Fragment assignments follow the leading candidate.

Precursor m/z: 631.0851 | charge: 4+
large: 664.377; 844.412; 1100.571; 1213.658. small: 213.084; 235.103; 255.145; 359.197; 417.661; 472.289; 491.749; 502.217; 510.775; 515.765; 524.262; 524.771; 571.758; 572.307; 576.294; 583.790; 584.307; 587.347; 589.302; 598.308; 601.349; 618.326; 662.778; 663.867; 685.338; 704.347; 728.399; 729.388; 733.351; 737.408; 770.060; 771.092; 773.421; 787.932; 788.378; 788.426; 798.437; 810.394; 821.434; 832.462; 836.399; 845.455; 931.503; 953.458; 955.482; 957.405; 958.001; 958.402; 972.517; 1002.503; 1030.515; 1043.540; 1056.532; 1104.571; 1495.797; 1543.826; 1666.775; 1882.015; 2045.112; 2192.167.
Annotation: 472.289 is y4, 729.388 is y6 +EQ, 844.412 is y7 +D, 972.517 is y8 +K, 1043.540 is y9 +A, 1100.571 is y10 +G, 1213.658 is y11 +L, 663.867 is y12++ +L, 737.408 is y13++ +F, 787.932 is y14++ +T, 845.455 is y15++ +D, 2045.112 is y19, 2192.167 is y20 +F, 832.462 is b8, 524.771 is b10++ +DT, 598.308 is b11++ +F, 255.145 is y2-NH3, 955.482 is y8-NH3, 728.399 is y13-H2O++, 1030.515 is b10-H2O, 515.765 is b10-H2O++, 589.302 is b11-H2O++
Proposed peptide: TLDFKGGLDTFLLGAKDEQLSPR (secure, 99%)
Mods: none
Monoisotopic mass: 2520.3224 Da
Share of listed intensity explained: 56%
Backbone bonds with an ion: 13 of 22
Taxon: Caulobacter vibrioides
Precursor neutral mass: 2520.311 Da

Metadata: The sample was obtained from Caulobacter vibrioides NA1000. Sample details: strain: NA1000; material: whole cells. The protein sample was treated with trypsin for digestion. Tandem mass spectra were obtained on timsTOF Pro.